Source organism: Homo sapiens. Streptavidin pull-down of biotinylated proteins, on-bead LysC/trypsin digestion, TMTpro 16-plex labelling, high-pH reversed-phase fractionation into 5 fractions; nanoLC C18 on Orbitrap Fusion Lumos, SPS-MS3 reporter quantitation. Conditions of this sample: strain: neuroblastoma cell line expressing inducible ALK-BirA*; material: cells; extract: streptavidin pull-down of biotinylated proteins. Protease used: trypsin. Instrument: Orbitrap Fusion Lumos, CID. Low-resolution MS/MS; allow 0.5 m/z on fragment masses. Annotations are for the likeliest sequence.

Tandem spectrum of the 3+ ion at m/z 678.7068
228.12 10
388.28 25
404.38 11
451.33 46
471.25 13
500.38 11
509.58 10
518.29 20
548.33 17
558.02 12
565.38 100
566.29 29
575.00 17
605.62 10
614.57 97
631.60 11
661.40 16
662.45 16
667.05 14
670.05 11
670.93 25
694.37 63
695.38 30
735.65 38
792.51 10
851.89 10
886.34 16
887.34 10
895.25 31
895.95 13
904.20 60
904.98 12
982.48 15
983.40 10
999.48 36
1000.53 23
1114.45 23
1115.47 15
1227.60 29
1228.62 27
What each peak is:
451.33 → y1
565.38 → y2
694.37 → y3
404.38 → y4^2+
518.29 → y6^2+
575.00 → y7^2+
631.60 → y8^2+
904.20 → y13^2+
228.12 → b2
886.34 → b8
999.48 → b9
500.38 → b9^2+
1114.45 → b10
558.02 → b10^2+
1227.60 → b11
614.57 → b11^2+
670.93 → b12^2+
735.65 → b13^2+
792.51 → b14^2+
548.33 → y2-17
982.48 → b9-17
566.29 → y2 isotope
887.34 → b8 isotope
983.40 → b9-17 isotope
1000.53 → b9 isotope
1115.47 → b10 isotope
1228.62 → b11 isotope
Possible sequences: {"NLSSDQQLIDLLENK[+304.2071]": 0.99}
PTMs: a TMTpro tag on K15 | Intensity explained: 79% | Bond coverage: 9 of 14 | Order not fixed by the main ion series: N1-L2, S3-Q7